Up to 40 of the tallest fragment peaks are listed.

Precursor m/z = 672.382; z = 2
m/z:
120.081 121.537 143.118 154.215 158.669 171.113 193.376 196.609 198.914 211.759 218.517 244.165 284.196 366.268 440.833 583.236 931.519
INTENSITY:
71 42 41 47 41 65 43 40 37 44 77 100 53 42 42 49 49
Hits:
1. VALELFNDVVPK (confidence 75%)
Observed mass: 1342.749 Da
What each peak is: immonium F 120.081 | a2 143.118 | b2 171.113 | y2 244.165 | b3 284.196 | y8 931.519

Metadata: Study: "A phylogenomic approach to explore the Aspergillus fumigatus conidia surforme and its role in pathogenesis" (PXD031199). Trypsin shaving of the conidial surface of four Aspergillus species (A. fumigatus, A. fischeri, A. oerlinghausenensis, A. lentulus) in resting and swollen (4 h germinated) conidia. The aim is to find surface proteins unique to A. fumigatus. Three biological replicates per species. Conditions of this sample: material: conidial surface peptides (trypsin shaving); medium: potato dextrose agar. Peptides were generated by digestion with trypsin. Spectrometer: Q Exactive HF.